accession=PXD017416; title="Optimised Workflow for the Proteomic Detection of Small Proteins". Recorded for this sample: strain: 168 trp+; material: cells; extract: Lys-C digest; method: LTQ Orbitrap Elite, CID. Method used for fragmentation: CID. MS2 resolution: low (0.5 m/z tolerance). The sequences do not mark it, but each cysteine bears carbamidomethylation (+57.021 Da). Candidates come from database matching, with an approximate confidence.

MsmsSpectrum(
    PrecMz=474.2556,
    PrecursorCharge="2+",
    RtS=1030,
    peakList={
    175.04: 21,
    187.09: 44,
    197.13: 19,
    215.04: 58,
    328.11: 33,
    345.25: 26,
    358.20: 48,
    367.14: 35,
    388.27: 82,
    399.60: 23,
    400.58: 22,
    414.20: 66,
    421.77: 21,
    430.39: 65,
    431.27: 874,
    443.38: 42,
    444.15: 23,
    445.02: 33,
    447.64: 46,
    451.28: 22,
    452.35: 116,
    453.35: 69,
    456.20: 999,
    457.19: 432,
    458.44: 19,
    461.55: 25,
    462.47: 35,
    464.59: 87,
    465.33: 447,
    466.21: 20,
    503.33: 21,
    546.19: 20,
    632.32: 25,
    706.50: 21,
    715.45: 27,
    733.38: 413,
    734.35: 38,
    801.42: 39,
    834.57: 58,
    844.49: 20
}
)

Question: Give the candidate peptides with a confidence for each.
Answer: LTTEQVEK 98%

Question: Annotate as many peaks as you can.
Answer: 465.33 prec-H2O++; 733.38 y6; 834.57 y7; 215.04 b2; 187.09 a2; 801.42 b7; 734.35 y6 13C; 715.45 y6-H2O; 632.32 y5; 503.33 y4; 197.13 b2-H2O

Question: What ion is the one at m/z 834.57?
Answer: m/z 834.57 represents y7, namely the last 7 residues (TTEQVEK), charge 1+.